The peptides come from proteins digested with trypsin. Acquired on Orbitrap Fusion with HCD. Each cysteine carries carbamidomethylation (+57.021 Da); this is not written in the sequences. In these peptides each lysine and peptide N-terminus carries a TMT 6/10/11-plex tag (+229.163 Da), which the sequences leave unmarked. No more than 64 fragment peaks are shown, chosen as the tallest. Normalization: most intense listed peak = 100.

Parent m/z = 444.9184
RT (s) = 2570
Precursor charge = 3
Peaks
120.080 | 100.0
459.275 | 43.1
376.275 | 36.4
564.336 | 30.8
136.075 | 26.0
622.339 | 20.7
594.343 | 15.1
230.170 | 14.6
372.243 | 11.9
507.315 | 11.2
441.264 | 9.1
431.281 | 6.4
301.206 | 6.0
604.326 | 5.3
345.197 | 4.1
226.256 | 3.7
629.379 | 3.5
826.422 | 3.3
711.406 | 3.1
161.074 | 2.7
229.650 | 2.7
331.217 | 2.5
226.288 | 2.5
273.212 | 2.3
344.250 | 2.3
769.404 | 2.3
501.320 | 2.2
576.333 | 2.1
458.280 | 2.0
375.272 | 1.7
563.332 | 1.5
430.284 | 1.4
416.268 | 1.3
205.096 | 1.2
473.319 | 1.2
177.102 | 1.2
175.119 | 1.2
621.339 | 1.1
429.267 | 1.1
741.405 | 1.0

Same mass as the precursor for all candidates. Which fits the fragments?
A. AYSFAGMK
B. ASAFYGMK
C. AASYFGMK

(C)

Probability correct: 99%
Fragment ions: 120.080 [immonium F], 136.075 [immonium Y], 177.102 [FG-CO internal], 205.096 [FG internal], 230.170 [whole tag], 273.212 [a1+], 301.206 [b1+], 344.250 [a2+], 372.243 [b2+], 376.275 [y1+], 431.281 [a3+], 441.264 [b3-H2O+], 459.275 [b3+], 507.315 [y2+], 564.336 [y3+], 594.343 [a4+], 604.326 [b4-H2O+], 622.339 [b4+], 711.406 [y4+], 769.404 [b5+], 826.422 [b6+]